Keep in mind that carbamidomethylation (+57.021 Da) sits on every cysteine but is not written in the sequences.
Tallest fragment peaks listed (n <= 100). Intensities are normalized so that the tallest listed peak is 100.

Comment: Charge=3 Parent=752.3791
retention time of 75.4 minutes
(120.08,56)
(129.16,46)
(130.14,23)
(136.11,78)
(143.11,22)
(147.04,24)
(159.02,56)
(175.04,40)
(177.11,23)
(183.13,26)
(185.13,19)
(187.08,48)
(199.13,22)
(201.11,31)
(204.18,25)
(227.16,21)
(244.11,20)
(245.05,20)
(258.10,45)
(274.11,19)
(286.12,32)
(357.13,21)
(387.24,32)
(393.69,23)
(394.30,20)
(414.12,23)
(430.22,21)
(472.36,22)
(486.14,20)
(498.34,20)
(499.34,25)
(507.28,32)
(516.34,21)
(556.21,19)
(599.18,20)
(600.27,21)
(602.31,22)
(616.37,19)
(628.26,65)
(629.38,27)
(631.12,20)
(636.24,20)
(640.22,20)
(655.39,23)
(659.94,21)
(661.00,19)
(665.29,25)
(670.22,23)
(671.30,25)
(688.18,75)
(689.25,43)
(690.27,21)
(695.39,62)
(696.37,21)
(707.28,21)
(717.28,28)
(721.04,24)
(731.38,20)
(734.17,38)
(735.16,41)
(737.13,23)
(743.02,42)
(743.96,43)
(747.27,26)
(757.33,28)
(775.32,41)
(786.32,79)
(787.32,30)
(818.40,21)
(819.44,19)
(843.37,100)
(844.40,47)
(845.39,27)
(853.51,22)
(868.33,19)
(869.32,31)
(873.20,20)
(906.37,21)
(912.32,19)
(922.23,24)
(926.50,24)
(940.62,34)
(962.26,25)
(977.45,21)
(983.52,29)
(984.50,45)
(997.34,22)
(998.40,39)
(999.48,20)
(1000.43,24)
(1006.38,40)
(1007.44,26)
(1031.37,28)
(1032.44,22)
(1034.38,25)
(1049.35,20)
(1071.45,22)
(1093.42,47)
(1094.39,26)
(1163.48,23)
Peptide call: DADGKLFNTSLSYGPSGDLLGK
P(correct): 99%
Lower-ranked matches: n/a
Molecular formula: C99H155N25O35; Calculated mass: 2254.1117 Da; Backbone bonds with an ion: 15 of 21; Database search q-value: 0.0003; Protein match: omega-amidase (A0A913WRT9); Residues: 90-111; Residues whose order the peaks leave open: D1-D3, G4-K5, N8-T9, G17-D18
Annotation: 120.08 (Imm-F), 136.11 (Imm-Y), 147.04 (y1), 159.02 (a2), 204.18 (y2), 244.11 (b5++), 393.69 (y8++), 430.22 (y4), 600.27 (b6), 602.31 (y6), 616.37 (b12-H2O++), 671.30 (y7-H2O), 689.25 (y7), 690.27 (y7 M+1), 707.28 (b13++), 735.16 (b14++), 747.27 (b7), 786.32 (y8), 787.32 (y8 M+1), 818.40 (b16-H2O++), 843.37 (y9), 844.40 (y9 M+1), 962.26 (b9), 977.45 (y19++), 1006.38 (y10), 1007.44 (y10 M+1), 1031.37 (b10-H2O), 1032.44 (b10-H2O M+1), 1049.35 (b10), 1093.42 (y11), 1094.39 (y11 M+1)

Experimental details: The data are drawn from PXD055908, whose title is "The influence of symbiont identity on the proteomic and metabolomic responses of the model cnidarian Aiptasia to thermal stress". Sample species: Exaiptasia diaphana. Sample conditions: material: host tissue fraction (symbionts removed). The protease here was trypsin. The fragmentation method was HCD, and the measurements were made on Orbitrap Fusion Lumos. Expect fragment mass errors of up to 0.5 m/z.